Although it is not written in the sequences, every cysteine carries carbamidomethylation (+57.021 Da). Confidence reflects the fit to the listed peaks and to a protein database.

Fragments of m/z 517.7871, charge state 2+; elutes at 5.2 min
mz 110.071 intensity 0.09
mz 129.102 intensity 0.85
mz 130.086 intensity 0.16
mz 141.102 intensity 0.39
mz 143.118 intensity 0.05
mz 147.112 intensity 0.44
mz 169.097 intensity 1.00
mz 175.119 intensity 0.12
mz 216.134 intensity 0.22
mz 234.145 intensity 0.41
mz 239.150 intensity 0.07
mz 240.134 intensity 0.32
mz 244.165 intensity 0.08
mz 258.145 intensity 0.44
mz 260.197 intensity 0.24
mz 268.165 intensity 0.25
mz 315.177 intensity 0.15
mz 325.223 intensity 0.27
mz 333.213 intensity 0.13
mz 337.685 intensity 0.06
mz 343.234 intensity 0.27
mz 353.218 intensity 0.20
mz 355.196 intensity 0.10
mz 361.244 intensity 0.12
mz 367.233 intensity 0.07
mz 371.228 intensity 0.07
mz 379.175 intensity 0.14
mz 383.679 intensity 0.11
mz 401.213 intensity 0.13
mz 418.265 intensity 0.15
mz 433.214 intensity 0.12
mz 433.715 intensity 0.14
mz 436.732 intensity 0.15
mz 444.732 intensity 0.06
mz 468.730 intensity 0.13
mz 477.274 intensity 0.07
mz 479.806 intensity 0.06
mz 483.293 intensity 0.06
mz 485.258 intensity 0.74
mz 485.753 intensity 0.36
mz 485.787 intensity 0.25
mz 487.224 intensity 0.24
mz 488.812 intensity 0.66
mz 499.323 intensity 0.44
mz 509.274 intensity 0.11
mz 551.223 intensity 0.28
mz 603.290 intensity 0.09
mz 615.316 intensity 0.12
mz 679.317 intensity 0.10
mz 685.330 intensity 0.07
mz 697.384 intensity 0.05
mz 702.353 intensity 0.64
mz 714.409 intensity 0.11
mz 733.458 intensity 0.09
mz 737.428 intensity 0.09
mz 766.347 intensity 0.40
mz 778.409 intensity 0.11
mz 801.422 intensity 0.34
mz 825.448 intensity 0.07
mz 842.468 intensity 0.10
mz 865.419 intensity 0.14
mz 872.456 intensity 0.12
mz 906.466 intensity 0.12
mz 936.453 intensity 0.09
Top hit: KQQM[Oxidation]AVVSK (high, 99%)
Modifications: oxidation on M4 | Calculated mass: 1033.5590 Da | Taxon: Homo sapiens | Observed mass: 1033.560 Da | Residues whose order the peaks leave open: Q3-A5
Ion assignments:
mz 110.071 intensity 0.09 ?
mz 129.102 intensity 0.85 y1-18
mz 130.086 intensity 0.16 y1-17
mz 141.102 intensity 0.39 ?
mz 143.118 intensity 0.05 ?
mz 147.112 intensity 0.44 y1
mz 169.097 intensity 1.00 ?
mz 175.119 intensity 0.12 ?
mz 216.134 intensity 0.22 y2-18
mz 234.145 intensity 0.41 y2
mz 239.150 intensity 0.07 b2-18
mz 240.134 intensity 0.32 b2-17
mz 244.165 intensity 0.08 ?
mz 258.145 intensity 0.44 ?
mz 260.197 intensity 0.24 ?
mz 268.165 intensity 0.25 ?
mz 315.177 intensity 0.15 ?
mz 325.223 intensity 0.27 ?
mz 333.213 intensity 0.13 y3
mz 337.685 intensity 0.06 ?
mz 343.234 intensity 0.27 ?
mz 353.218 intensity 0.20 ?
mz 355.196 intensity 0.10 ?
mz 361.244 intensity 0.12 ?
mz 367.233 intensity 0.07 ?
mz 371.228 intensity 0.07 ?
mz 379.175 intensity 0.14 ?
mz 383.679 intensity 0.11 ?
mz 401.213 intensity 0.13 b7^2+
mz 418.265 intensity 0.15 ?
mz 433.214 intensity 0.12 ?
mz 433.715 intensity 0.14 ?
mz 436.732 intensity 0.15 ?
mz 444.732 intensity 0.06 b8^2+
mz 468.730 intensity 0.13 ?
mz 477.274 intensity 0.07 ?
mz 479.806 intensity 0.06 ?
mz 483.293 intensity 0.06 ?
mz 485.258 intensity 0.74 ?
mz 485.753 intensity 0.36 ?
mz 485.787 intensity 0.25 parent-64^2+
mz 487.224 intensity 0.24 ?
mz 488.812 intensity 0.66 ?
mz 499.323 intensity 0.44 ?
mz 509.274 intensity 0.11 parent-17^2+
mz 551.223 intensity 0.28 ?
mz 603.290 intensity 0.09 b5
mz 615.316 intensity 0.12 ?
mz 679.317 intensity 0.10 ?
mz 685.330 intensity 0.07 b6-17
mz 697.384 intensity 0.05 ?
mz 702.353 intensity 0.64 b6
mz 714.409 intensity 0.11 y7-64
mz 733.458 intensity 0.09 ?
mz 737.428 intensity 0.09 b7-64
mz 766.347 intensity 0.40 ?
mz 778.409 intensity 0.11 y7
mz 801.422 intensity 0.34 b7
mz 825.448 intensity 0.07 ?
mz 842.468 intensity 0.10 y8-64
mz 865.419 intensity 0.14 ?
mz 872.456 intensity 0.12 ?
mz 906.466 intensity 0.12 y8
mz 936.453 intensity 0.09 ?

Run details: The analysed material came from Homo sapiens. Recorded for this sample: material: right atrium biopsy; clinical group: mitral valve regurgitation; fraction: 9. The peptides result from digestion with trypsin. Instrument: Q Exactive (fragmentation by HCD).